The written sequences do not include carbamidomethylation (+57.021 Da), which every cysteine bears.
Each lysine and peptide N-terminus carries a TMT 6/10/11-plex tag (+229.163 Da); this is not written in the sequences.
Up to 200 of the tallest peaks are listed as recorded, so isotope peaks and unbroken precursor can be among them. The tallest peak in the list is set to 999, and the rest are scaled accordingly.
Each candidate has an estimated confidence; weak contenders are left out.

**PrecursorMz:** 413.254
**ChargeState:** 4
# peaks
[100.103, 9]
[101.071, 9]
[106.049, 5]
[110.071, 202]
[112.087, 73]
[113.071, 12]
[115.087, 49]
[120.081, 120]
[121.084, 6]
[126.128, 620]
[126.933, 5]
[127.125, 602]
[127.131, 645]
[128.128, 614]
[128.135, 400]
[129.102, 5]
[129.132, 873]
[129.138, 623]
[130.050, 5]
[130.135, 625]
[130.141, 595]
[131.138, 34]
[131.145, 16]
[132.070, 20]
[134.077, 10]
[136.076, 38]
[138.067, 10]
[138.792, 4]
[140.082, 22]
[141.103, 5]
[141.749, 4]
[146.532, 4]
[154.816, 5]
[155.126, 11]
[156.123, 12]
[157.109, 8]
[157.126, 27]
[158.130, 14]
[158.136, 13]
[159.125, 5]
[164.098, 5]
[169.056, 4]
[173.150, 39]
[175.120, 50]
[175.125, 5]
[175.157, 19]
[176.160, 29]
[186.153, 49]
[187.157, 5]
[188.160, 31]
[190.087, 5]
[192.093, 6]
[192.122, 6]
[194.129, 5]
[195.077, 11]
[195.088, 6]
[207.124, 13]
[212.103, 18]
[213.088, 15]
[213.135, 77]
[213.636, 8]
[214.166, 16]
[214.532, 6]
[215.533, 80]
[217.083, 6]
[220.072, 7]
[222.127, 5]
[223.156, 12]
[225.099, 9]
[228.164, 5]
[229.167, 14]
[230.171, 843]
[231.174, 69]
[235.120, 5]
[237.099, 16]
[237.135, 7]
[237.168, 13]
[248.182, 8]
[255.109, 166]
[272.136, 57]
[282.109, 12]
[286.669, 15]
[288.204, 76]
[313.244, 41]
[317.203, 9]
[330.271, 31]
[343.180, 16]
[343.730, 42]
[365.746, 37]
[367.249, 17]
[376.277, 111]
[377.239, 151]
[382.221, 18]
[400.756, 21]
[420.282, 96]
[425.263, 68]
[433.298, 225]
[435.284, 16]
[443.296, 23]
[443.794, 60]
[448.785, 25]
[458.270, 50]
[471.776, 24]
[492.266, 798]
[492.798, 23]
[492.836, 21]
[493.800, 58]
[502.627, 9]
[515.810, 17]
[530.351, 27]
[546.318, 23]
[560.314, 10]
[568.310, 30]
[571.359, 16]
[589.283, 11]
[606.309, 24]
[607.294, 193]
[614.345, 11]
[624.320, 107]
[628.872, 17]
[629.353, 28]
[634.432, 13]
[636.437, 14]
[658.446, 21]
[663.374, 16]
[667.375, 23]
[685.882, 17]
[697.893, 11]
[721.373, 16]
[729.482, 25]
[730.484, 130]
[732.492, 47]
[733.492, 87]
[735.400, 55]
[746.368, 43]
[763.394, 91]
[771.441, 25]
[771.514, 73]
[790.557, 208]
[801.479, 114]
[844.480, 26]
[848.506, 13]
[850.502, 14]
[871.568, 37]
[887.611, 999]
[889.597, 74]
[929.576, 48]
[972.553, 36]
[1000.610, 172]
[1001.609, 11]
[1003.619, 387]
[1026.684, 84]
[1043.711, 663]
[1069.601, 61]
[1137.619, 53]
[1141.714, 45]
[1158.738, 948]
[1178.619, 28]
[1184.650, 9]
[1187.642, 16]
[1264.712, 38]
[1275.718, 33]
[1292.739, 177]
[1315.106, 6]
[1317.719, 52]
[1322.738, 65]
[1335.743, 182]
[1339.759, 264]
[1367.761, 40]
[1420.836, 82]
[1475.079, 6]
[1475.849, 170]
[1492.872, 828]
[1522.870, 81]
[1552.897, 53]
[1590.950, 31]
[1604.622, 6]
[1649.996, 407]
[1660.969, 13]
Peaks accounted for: y1 376.277; y2 433.298; y3 790.557; y4 887.611; y5 1043.711; y6 1158.738; y7 3+ 425.263; b1 377.239; b2 492.266; b3 607.294; b4 763.394; y5-NH3 1026.684; y6-NH3 1141.714; y6-NH3 2+ 571.359; b3-H2O 589.283; b4-NH3 746.368; b7-NH3 2+ 629.353; a4 735.400; p 1649.996; internal DR 272.136; R-NH3 immonium 112.087; F immonium 120.081; intact tag 230.171; reporter 126.128; reporter 127.125; reporter 127.131; reporter 128.128; reporter 128.135; reporter 129.132; reporter 129.138; reporter 130.135; reporter 130.141; reporter 131.138; reporter 131.145; F immonium isotope 121.084; intact tag isotope 231.174
Proposed peptide: FDDRPKGK (prob. 0.99)
Theoretical neutral mass: 1648.9869 Da | Backbone bonds with an ion: 7 of 7 | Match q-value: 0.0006 | Source protein: FMR1-interacting protein NUFIP2 (NUFIP2, Q7Z417) | Location: 315-322 | Protein's organism: Homo sapiens | Precursor neutral mass: 1648.987 Da

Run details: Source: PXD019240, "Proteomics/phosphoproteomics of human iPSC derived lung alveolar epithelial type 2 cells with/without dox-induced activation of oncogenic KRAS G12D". Species: Homo sapiens. Sample conditions: strain: iPSC line with NKX2-1 GFP and SFTPC tdTomato reporters; material: iPSC-derived alveolar epithelial type 2 cells; genotype: doxycycline-inducible KRAS G12D in AAVS1; extract: whole proteome; tmt mix: doxycycline vs vehicle. For digestion, trypsin was used. Note that the instrument was Q Exactive HF-X. Where isotope peaks gave a fragment's charge, it was converted to its singly charged m/z.